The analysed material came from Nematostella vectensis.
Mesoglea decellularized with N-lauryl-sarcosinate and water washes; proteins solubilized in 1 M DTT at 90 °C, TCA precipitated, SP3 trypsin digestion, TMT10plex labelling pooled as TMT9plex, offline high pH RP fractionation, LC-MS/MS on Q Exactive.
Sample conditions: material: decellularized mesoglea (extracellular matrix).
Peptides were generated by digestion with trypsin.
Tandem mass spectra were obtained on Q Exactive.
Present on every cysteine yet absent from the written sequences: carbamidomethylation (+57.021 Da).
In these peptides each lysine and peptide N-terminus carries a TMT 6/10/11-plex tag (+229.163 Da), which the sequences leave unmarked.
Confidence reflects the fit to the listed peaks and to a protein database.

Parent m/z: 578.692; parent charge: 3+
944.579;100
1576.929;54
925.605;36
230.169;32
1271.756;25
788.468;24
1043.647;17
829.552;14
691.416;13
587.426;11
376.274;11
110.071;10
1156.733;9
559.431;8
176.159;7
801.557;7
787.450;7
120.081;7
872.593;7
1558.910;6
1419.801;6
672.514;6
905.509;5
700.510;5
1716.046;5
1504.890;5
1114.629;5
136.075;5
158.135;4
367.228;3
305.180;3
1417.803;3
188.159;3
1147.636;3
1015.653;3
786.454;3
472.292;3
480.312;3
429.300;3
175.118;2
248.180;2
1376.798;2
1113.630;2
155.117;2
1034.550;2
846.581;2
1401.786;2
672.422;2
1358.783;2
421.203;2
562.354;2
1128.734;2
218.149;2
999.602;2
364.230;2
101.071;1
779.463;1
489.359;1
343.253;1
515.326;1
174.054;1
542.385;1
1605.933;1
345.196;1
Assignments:
* 376.274 = y_1
* 691.416 = y_4
* 905.509 = y_6
* 1034.550 = y_7
* 1147.636 = y_8
* 587.426 = b_1
* 700.510 = b_2
* 829.552 = b_3
* 944.579 = b_4
* 1043.647 = b_5
* 1156.733 = b_6
* 1271.756 = b_7
* 1358.783 = b_8
* 559.431 = a_1
* 672.514 = a_2
* 801.557 = a_3
* 1015.653 = a_5
* 1128.734 = a_6
* 230.169 = cleaved tag
Top candidate: KLEDVLDSK (0.99)
Modifications: only the fixed ones | Chemical formula: C69[13C]12H139N14[15N]3O23 | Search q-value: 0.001 | From protein: Dynein regulatory complex subunit 4 (NEMVEDRAFT_v1g236895, A7S3W7) | Position in protein: 414-422 | Taxon: Nematostella vectensis